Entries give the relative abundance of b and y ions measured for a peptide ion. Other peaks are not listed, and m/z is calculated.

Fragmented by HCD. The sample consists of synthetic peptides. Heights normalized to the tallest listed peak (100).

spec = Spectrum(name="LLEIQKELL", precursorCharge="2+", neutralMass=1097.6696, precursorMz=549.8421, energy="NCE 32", peakList=[(227.175,100,"b2"),(854.498,83,"b7"),(872.509,77,"y7"),(356.218,53,"b3"),(502.324,52,"y4"),(630.382,35,"y5"),(743.466,31,"y6"),(132.102,30,"y1"),(967.582,17,"b8"),(985.593,16,"y8"),(245.186,14,"y2"),(427.753,13,"b7^2"),(484.295,8,"b8^2"),(597.361,8,"b5"),(725.456,8,"b6"),(469.302,7,"b4"),(372.237,4,"y6^2"),(374.229,3,"y3"),(493.300,3,"y8^2")])

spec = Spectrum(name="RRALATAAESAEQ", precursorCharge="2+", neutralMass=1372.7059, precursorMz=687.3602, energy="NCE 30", peakList=[(614.326,100,"b12^2"),(470.770,39,"b9^2"),(147.076,25,"y1"),(549.804,16,"b11^2"),(514.286,13,"b10^2"),(276.119,7,"y2"),(434.188,4,"y4"),(1227.644,4,"b12"),(313.210,3,"b2"),(347.156,3,"y3"),(406.248,3,"b8^2"),(1098.601,3,"b11"),(370.730,2,"b7^2"),(563.231,2,"y5"),(568.368,2,"b5"),(634.268,2,"y6"),(940.532,2,"b9"),(705.305,1,"y7"),(740.453,1,"b7"),(811.490,1,"b8")])

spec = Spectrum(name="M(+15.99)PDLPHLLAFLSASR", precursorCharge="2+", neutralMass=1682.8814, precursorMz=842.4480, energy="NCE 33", peakList=[(1211.690,100,"y11"),(864.494,35,"y8"),(606.348,31,"y11^2"),(473.206,30,"b4"),(977.578,24,"y9"),(751.410,23,"y7"),(245.095,20,"b2"),(360.122,18,"b3"),(557.822,14,"y10^2"),(1114.637,14,"y10"),(662.890,11,"y12^2"),(680.373,11,"y6"),(1324.774,9,"y12"),(420.220,7,"y4"),(720.404,7,"y13^2"),(768.930,7,"y14^2"),(175.119,6,"y1"),(533.304,6,"y5"),(1439.801,5,"y13"),(820.402,4,"b7"),(333.188,3,"y3"),(707.318,3,"b6"),(933.486,3,"b8"),(570.259,2,"b5"),(711.876,2,"b13^2"),(1422.745,2,"b13"),(1536.853,2,"y14"),(262.151,1,"y2"),(1004.523,1,"b9"),(1151.592,1,"b10"),(1264.676,1,"b11")])

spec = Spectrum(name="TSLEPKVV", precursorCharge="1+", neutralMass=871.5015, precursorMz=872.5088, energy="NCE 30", peakList=[(442.302,100,"y4"),(755.430,33,"b7"),(431.214,9,"b4"),(345.250,6,"y3"),(302.171,5,"b3"),(189.087,4,"b2"),(656.361,4,"b6"),(571.345,3,"y5"),(684.429,3,"y6"),(217.155,2,"y2")])

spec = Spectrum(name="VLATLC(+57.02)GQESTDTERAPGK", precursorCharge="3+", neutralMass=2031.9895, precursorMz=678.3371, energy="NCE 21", peakList=[(910.926,100,"y17^2"),(768.341,32,"y14^2"),(875.407,31,"y16^2"),(213.160,29,"b2"),(824.883,24,"y15^2"),(688.326,11,"y13^2"),(284.197,8,"b3"),(967.468,6,"y18^2"),(385.245,4,"b4"),(498.329,4,"b5"),(147.113,2,"y1"),(658.359,2,"b6"),(659.815,2,"y12^2"),(264.666,1,"y5^2"),(595.786,1,"y11^2")])

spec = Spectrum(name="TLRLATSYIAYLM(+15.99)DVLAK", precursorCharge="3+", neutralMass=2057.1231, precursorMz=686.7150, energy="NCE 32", peakList=[(906.504,100,"b8"),(692.365,44,"y6"),(1039.549,39,"y9"),(1090.625,37,"b10"),(968.512,36,"y8"),(743.441,30,"b7"),(805.449,30,"y7"),(147.113,24,"y1"),(1019.588,20,"b9"),(218.150,17,"y2"),(331.234,15,"y3"),(545.329,13,"y5"),(510.298,11,"b9^2"),(1253.689,9,"b11"),(430.302,8,"y4"),(484.760,8,"y8^2"),(403.228,7,"y7^2"),(453.756,7,"b8^2"),(545.816,6,"b10^2"),(215.139,5,"b2"),(656.409,5,"b6")])

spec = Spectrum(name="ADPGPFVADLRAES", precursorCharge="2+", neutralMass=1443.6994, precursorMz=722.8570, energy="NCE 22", peakList=[(629.825,100,"y12^2"),(761.379,6,"y7"),(552.788,5,"y10^2"),(684.335,3,"b7"),(687.338,3,"y13^2"),(1104.568,3,"y10"),(341.146,2,"b4"),(690.342,2,"y6"),(860.447,2,"y8"),(187.071,1,"b2"),(585.267,1,"b6"),(1161.590,1,"y11"),(1258.643,1,"y12")])

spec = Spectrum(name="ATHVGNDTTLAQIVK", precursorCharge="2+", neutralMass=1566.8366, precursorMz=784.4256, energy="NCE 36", peakList=[(310.151,100,"b3"),(147.113,26,"y1"),(1159.632,26,"y11"),(246.181,23,"y2"),(897.406,17,"b9"),(1010.490,16,"b10"),(1209.586,15,"b12"),(1081.527,14,"b11"),(409.219,12,"b4"),(558.361,11,"y5"),(359.265,10,"y3"),(1258.700,10,"y12"),(487.324,9,"y4"),(695.311,9,"b7"),(796.358,7,"b8"),(873.540,7,"y8"),(698.383,6,"y13^2"),(671.445,5,"y6"),(988.567,5,"y9"),(466.241,4,"b5"),(1102.610,4,"y10"),(1322.670,4,"b13"),(505.749,3,"b10^2")])

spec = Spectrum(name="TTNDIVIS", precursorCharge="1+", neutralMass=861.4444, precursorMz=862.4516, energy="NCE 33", peakList=[(432.173,100,"b4"),(545.257,30,"b5"),(203.103,21,"b2"),(644.325,13,"b6"),(317.146,5,"b3"),(219.134,1,"y2"),(757.409,1,"b7")])

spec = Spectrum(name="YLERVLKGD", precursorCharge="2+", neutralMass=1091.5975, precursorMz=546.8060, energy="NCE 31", peakList=[(774.451,100,"b6"),(480.287,53,"b8^2"),(319.161,49,"y3"),(816.457,40,"y7"),(191.066,26,"y2"),(902.546,25,"b7"),(661.367,24,"b5"),(451.777,23,"b7^2"),(277.155,22,"b2"),(465.274,19,"y8^2"),(929.541,19,"y8"),(562.298,11,"b4"),(432.245,9,"y4"),(687.415,9,"y6"),(134.045,7,"y1"),(344.211,4,"y6^2")])

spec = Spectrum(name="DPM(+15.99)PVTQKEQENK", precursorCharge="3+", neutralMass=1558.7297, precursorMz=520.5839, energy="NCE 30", peakList=[(600.815,100,"y10^2"),(674.332,19,"y11^2"),(502.754,13,"y8^2"),(261.156,10,"y2"),(647.299,10,"y5"),(1004.501,10,"y8"),(360.122,8,"b3"),(775.394,7,"y6"),(552.288,6,"y9^2"),(518.257,5,"y4"),(147.113,4,"y1"),(213.087,4,"b2"),(388.201,3,"y6^2"),(903.453,3,"y7"),(390.198,2,"y3"),(452.230,2,"y7^2"),(556.244,2,"b5"),(650.298,2,"b11^2"),(1103.569,2,"y9")])

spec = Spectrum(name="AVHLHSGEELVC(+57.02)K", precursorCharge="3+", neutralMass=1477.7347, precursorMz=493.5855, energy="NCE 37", peakList=[(307.143,100,"y2"),(406.212,29,"y3"),(147.113,22,"y1"),(308.172,22,"b3"),(480.730,20,"b9^2"),(960.453,17,"b9"),(519.296,16,"y4"),(921.435,13,"y8"),(648.339,12,"y5"),(1058.494,12,"y9"),(171.113,11,"b2"),(416.209,10,"b8^2"),(421.256,10,"b4"),(834.403,10,"y7"),(529.750,8,"y9^2"),(558.315,8,"b5"),(279.661,6,"b5^2"),(831.411,6,"b8"),(1073.537,5,"b10"),(351.688,4,"b7^2"),(537.272,4,"b10^2"),(654.822,4,"y11^2"),(777.381,4,"y6"),(323.177,3,"b6^2"),(645.347,3,"b6"),(203.610,2,"y3^2"),(586.292,2,"y10^2"),(702.368,2,"b7"),(1171.578,1,"y10"),(1172.606,1,"b11")])

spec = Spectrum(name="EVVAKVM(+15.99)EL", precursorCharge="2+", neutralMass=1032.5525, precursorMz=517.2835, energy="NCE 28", peakList=[(706.380,100,"y6"),(805.449,94,"y7"),(229.118,42,"b2"),(635.343,38,"y5"),(403.228,22,"y7^2"),(132.102,17,"y1"),(408.180,14,"y3"),(507.248,11,"y4"),(261.145,5,"y2"),(328.187,5,"b3"),(773.423,4,"b7"),(902.465,4,"b8"),(626.387,2,"b6"),(904.517,2,"y8"),(399.224,1,"b4")])